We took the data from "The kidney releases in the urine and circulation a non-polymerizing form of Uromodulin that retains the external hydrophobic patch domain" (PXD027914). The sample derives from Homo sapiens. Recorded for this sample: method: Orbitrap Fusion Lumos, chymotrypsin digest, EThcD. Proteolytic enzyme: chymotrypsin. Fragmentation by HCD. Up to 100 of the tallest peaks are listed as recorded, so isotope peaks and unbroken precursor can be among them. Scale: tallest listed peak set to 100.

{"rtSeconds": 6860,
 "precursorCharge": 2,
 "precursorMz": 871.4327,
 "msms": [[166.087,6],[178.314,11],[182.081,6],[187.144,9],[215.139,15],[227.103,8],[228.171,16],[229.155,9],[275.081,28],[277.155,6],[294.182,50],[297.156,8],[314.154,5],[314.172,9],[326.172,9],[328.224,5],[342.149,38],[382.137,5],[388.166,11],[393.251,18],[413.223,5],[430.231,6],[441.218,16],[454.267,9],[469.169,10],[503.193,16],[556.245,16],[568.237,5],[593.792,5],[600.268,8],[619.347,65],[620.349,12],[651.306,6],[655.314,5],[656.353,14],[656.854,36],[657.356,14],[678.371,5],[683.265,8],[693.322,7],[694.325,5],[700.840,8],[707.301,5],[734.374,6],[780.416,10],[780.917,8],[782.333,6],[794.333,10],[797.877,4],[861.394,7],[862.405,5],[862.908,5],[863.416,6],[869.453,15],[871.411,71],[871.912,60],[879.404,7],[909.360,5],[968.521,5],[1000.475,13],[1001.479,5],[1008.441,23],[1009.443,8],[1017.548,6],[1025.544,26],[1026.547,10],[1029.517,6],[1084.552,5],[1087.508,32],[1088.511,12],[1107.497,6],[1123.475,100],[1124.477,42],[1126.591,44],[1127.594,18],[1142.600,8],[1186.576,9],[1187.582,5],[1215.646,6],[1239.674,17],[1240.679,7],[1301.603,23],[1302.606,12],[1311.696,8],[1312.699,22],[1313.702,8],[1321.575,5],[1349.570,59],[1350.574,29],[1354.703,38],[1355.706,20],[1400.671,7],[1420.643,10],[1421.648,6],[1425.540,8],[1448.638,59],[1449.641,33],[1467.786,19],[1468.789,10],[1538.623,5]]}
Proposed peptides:
  NC(+57.02)IDITGVRLPTGYY (confidence 99%)
Mods: carbamidomethylation on C2 | Formula: C77H120N20O24S | Monoisotopic mass: 1740.8505 Da | Precursor mass error: +0.2 ppm | Share of listed intensity explained: 18% | Backbone bonds with an ion: 10 of 14 | Source protein: Vesicular integral-membrane protein VIP36 (LMAN2, Q12907) | Organism: Homo sapiens | Observed mass: 1740.851 Da | Peptide ends: one end was not made by the enzyme | Order not shown by the fragments: N1-C2, P11-Y14
Fragment matches: y1 182.081 | b2 275.081 | b3 388.166 | b4 503.193 | y5 600.268 | y7 869.453 | y8 968.521 | y9 1025.544 | y9 isotope 1026.547 | b9 1029.517 | y10 1126.591 | y10 isotope 1127.594 | b10 1142.600 | y12 1354.703 | y12 isotope 1355.706 | y13 1467.786 | y13 isotope 1468.789